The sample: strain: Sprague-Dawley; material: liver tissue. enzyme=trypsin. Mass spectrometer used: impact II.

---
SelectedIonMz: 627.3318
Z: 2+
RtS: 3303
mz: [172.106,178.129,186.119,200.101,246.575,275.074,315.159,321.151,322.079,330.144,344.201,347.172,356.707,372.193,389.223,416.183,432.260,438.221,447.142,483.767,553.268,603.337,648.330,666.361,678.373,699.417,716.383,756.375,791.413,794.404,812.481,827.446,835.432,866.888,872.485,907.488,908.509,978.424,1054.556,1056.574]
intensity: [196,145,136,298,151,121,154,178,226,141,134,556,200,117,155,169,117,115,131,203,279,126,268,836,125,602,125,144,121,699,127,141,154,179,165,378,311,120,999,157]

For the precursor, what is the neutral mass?
1252.649 Da, calculated as (m/z − 1.00728) × 2.

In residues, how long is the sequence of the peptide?
Residues: 10.

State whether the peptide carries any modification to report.
Negative.

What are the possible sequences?
AQFLQLSQYR
Match probability: 99%
Next best: none close

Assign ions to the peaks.
m/z 172.106: a2
m/z 200.101: b2
m/z 321.151: y2-NH3
m/z 330.144: b3-NH3
m/z 347.172: b3
m/z 553.268: y4
m/z 648.330: y5-H2O
m/z 666.361: y5
m/z 794.404: y6
m/z 907.488: y7
m/z 1054.556: y8